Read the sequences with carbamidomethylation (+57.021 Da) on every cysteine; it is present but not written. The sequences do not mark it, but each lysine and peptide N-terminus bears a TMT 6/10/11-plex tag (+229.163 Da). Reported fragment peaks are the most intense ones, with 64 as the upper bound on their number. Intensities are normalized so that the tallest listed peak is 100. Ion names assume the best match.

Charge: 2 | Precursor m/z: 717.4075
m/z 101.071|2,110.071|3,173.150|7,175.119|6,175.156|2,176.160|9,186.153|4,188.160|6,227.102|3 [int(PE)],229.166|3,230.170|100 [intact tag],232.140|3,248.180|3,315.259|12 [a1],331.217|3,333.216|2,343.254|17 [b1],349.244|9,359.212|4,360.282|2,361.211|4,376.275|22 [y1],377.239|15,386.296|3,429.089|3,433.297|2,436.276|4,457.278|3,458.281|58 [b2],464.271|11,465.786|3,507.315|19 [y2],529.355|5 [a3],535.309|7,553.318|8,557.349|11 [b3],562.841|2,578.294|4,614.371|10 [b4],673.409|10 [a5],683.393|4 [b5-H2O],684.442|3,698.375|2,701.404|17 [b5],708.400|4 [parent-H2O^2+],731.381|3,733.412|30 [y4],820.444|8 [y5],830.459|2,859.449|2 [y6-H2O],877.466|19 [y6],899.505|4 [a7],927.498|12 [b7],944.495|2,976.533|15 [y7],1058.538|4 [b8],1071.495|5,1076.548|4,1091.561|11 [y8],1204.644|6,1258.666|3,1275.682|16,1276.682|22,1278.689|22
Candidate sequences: {"LDVGSPEMK": "secure, 99%"}
Formula: C57[13C]8H110N12[15N]2O19S
Calculated mass: 1432.8001 Da
Mass error: +0.2 ppm
Explained intensity: 64%
Protein: B-cell receptor-associated protein (Bcap31, A0A0G2JXK2)
Location: 202-210
Precursor neutral mass: 1432.800 Da
Order not fixed by the main ion series: P6-E7

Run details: Organism(s): Rattus norvegicus. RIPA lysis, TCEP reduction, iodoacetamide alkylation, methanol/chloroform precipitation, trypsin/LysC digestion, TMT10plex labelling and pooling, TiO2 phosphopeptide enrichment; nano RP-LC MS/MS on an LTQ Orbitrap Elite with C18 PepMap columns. The sample: strain: INS-1E; material: cell lysate; medium: Krebs-Ringer bicarbonate HEPES buffer; multiplexed conditions: high glucose 16.7 mM and low glucose 2.5 mM at 5, 30 and 60 min. For digestion, trypsin was used. Measured on LTQ Orbitrap Elite.